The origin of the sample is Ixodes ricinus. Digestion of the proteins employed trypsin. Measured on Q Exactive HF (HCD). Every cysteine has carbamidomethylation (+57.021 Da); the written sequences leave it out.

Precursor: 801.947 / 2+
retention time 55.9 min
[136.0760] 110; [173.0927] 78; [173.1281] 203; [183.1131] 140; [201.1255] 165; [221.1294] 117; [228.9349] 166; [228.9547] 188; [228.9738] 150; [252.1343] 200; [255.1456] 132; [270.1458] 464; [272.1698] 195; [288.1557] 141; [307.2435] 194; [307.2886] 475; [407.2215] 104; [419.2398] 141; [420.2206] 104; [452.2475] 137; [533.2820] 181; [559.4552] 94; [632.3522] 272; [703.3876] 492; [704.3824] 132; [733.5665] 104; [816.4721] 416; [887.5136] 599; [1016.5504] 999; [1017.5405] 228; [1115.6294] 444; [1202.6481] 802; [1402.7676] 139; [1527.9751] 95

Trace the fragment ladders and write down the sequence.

The neutral mass is 1601.879 Da for the 2+ precursor at m/z 801.947.

y ions: C-terminus first, starting mass water plus a proton (19.018):
y2 272.1698: +253.1520 = a gap, perhaps P + R
y3 419.2398: +147.0700 = F
y4 533.2820: +114.0422 = N
y5 632.3522: +99.0702 = V
y6 703.3876: +71.0354 = A
y7 816.4721: +113.0845 = L/I
y8 887.5136: +71.0415 = A
y9 1016.5504: +129.0368 = E
y10 1115.6294: +99.0790 = V
y11 1202.6481: +87.0187 = S
y13 1402.7676: +200.1195 = a gap, perhaps L/I + S, or T + V
Intact peptide (MH+) less the final y ion: 200.12 = a gap, perhaps L/I + S, or T + V

The b series is read from the N-terminus and starts from a proton (1.007):
b2 201.1255: +200.1182 = a gap, perhaps L/I + S, or T + V
b3 288.1557: +87.0302 = S

The complement of y 1202.6481 lies 113.09 from b 288.1557: L/I

The steps fix <200.1182>SLSVEALAVNF<253.1520>, where a mass stands for residues that they leave open. Read L as L or I.

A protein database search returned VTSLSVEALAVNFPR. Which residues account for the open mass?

200.1182 = VT (calculated 200.116)
253.1520 = PR (calculated 253.154)
The whole peptide comes to 1601.878 Da, against 1601.879 measured.

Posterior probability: 99%
Fragment assignments:
m/z 272.1698: y2
m/z 419.2398: y3
m/z 533.2820: y4
m/z 632.3522: y5
m/z 703.3876: y6
m/z 816.4721: y7
m/z 887.5136: y8
m/z 1016.5504: y9
m/z 1115.6294: y10
m/z 1202.6481: y11
m/z 1402.7676: y13
m/z 201.1255: b2
m/z 288.1557: b3
m/z 255.1456: y2-NH3
m/z 183.1131: b2-H2O
m/z 270.1458: b3-H2O
m/z 173.1281: a2